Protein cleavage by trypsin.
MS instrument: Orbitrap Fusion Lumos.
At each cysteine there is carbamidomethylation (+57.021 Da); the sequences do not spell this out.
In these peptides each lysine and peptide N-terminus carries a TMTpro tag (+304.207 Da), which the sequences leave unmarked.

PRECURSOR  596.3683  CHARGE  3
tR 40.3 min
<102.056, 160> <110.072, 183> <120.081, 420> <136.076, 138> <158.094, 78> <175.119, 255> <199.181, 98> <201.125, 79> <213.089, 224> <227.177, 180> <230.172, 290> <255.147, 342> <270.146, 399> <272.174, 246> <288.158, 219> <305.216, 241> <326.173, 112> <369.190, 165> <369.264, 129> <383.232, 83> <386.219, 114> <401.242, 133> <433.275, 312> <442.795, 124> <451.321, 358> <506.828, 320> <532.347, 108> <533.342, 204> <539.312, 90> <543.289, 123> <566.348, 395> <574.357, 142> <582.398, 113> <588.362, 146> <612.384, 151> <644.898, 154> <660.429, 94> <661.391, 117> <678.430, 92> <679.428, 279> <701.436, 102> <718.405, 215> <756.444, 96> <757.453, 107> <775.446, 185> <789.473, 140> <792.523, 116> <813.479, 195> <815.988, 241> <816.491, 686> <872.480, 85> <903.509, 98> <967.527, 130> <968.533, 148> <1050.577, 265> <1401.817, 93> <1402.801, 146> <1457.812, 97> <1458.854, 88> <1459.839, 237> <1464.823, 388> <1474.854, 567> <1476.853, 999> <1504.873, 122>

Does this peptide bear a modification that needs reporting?
Negative.

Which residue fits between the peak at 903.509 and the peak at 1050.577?
Taking the difference yields 147.068, in agreement with phenylalanine (F), residue mass 147.068.

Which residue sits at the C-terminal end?
The residue is arginine (R).

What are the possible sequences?
KFQYLLNPR
Est. probability: 98%

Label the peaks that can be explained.
120.081	immonium F
136.076	immonium Y
158.094	y1-NH3
175.119	y1
255.147	y2-NH3
272.174	y2
305.216	whole tag
369.190	y3-NH3
369.264	b1^2
386.219	y3
442.795	b2^2
506.828	b3^2
588.362	b4^2
612.384	y5
644.898	b5^2
701.436	b6^2
775.446	y6
903.509	y7
1050.577	y8

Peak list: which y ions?
y1, y2, y3, y5, y6, y7 and y8.

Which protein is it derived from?
Diacylglycerol kinase beta (Dgkb, Q6NS52), residues 456 to 464 (shared; other genes: 1).